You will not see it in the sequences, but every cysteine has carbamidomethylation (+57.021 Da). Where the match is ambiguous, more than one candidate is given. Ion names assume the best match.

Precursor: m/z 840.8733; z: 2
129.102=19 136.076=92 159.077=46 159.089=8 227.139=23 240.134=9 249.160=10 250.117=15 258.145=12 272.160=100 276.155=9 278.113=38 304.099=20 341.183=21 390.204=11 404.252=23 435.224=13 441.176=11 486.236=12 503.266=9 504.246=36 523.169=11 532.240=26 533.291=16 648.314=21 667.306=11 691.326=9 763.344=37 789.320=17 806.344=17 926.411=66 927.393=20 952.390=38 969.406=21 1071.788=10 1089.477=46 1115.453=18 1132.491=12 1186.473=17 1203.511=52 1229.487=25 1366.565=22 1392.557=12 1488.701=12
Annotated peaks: no ion series assigned
Interpretation: no reliable match

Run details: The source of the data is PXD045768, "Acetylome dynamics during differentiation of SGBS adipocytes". Biological source: Homo sapiens. Sample conditions: strain: SGBS; material: differentiating adipocytes (cells); treatment: adipogenic differentiation; extract: acetyl-lysine immunoaffinity enriched peptides. Proteins were cut into peptides with trypsin. Measured on Q Exactive HF.